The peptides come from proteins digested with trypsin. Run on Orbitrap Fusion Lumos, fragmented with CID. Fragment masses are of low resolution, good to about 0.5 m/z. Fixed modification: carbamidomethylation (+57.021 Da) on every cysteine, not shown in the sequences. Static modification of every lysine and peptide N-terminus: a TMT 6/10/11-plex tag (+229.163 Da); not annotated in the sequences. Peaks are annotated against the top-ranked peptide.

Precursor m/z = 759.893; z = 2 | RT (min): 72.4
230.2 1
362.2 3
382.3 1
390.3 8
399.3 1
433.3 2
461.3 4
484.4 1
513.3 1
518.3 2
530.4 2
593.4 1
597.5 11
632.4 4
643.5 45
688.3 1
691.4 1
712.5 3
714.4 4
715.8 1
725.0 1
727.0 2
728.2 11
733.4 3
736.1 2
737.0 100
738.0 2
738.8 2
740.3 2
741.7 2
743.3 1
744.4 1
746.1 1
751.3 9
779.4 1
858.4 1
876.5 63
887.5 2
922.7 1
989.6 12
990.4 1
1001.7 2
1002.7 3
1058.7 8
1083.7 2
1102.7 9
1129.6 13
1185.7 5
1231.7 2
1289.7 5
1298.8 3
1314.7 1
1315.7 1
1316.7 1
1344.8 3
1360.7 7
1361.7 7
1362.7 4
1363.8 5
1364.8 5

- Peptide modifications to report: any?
  Yep: formylation on T9.

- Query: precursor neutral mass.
  1517.771 Da; that is (m/z − 1.00728) times 2.

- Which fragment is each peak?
  643.5: y(5), 1001.7: y(8) +NED, 1058.7: y(9) +G, 1129.6: y(10) +A, 390.3: b(1) +C, 461.3: b(2) +A, 632.4: b(4) +GN, 876.5: b(6) +ED, 989.6: b(7) +I, 1102.7: b(8) +I, 1231.7: b(9) +T[Formyl], 1344.8: b(10) +L, 362.2: a(1), 733.4: a(5), 751.3: prec-H2O++, 990.4: b(7) M+1

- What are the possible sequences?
  CAGNEDIIT[Formyl]LR
Probability correct: 85%
Not ruled out: none of these - 15%

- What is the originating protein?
  Proliferating cell nuclear antigen (PCNA, P12004), residues 81 to 91.